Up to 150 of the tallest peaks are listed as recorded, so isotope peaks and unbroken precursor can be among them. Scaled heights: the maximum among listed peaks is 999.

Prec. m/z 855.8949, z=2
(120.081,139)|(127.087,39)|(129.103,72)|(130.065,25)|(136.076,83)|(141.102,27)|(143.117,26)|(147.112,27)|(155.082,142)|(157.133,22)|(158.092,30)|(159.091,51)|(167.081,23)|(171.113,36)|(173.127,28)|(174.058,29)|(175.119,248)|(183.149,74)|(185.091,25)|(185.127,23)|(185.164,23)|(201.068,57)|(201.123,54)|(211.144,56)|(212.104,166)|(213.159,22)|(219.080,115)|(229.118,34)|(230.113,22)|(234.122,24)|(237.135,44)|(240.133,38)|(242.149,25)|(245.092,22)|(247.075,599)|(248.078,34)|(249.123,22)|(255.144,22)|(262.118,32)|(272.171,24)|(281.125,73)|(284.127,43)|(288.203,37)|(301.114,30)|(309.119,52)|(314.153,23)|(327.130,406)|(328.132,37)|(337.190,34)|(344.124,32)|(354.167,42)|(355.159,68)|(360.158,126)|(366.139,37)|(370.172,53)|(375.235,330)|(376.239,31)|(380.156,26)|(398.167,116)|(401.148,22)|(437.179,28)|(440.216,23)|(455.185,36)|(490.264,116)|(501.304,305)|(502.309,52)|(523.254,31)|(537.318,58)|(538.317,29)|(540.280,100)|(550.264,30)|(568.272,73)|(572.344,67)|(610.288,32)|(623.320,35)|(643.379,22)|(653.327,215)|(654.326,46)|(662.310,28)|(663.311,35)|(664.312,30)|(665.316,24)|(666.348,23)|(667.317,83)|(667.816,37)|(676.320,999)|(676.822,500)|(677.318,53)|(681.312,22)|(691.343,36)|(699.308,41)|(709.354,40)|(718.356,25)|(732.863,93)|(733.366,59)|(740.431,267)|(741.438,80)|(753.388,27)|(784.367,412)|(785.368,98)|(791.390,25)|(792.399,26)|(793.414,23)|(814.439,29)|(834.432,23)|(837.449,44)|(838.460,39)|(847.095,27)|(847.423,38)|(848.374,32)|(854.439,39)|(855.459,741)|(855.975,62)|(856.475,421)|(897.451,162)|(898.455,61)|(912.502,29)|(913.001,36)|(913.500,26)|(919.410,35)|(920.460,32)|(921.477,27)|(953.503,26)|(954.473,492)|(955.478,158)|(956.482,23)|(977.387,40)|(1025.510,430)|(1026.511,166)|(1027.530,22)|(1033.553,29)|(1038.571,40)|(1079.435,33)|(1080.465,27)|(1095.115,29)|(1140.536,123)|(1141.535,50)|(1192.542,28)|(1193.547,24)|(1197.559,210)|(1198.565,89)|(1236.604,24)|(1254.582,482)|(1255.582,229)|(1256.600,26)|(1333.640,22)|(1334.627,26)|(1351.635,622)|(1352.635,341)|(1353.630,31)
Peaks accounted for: PG-CO internal 127.087; imm Y 136.076; GL-CO internal 143.117; PG internal 155.082; y1-NH3 158.092; GL internal 171.113; SL-CO internal 173.127; y1 175.119; LP-CO internal 183.149; SL internal 201.123; LP internal 211.144; PGG internal 212.104; a2 219.080; DL internal 229.118; AGL internal 242.149; b2 247.075; b2 iso1 248.078; y2 288.203; GGDA internal 301.114; PGGD internal 327.130; PGGD internal iso1 328.132; b3 360.158; y3 375.235; y3 iso1 376.239; PGGDA internal 398.167; y4 490.264; y5 653.327; y5 iso1 654.326; y13-H2O++ 667.317; y13-H2O++ iso1 667.816; y13++ 676.320; y13++ iso1 676.822; y13++ iso2 677.318; y14++ 732.863; y14++ iso1 733.366; y6 784.367; y6 iso1 785.368; y7 897.451; y7 iso1 898.455; y8 954.473; y8 iso1 955.478; y8 iso2 956.482; y9 1025.510; y9 iso1 1026.511; y10 1140.536; y10 iso1 1141.535; y11 1197.559; y11 iso1 1198.565; y12 1254.582; y12 iso1 1255.582; y13 1351.635; y13 iso1 1352.635; y13 iso2 1353.630
Leading candidate: MDLPGGDAGLMYDSLR - very strong
Formula: C72H115N19O25S2
Monoisotopic mass: 1709.7753 Da
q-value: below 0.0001
Protein: Metallo-beta-lactamase domain-containing protein (FRAAL1967, Q0RPB6)
Protein positions: 172-187
Measured neutral mass: 1709.775 Da
Residues whose order the peaks leave open: M1-D2

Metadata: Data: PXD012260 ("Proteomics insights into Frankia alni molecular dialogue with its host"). The sample is from Frankia alni ACN14a. enzyme=trypsin. Acquisition was done on Q Exactive.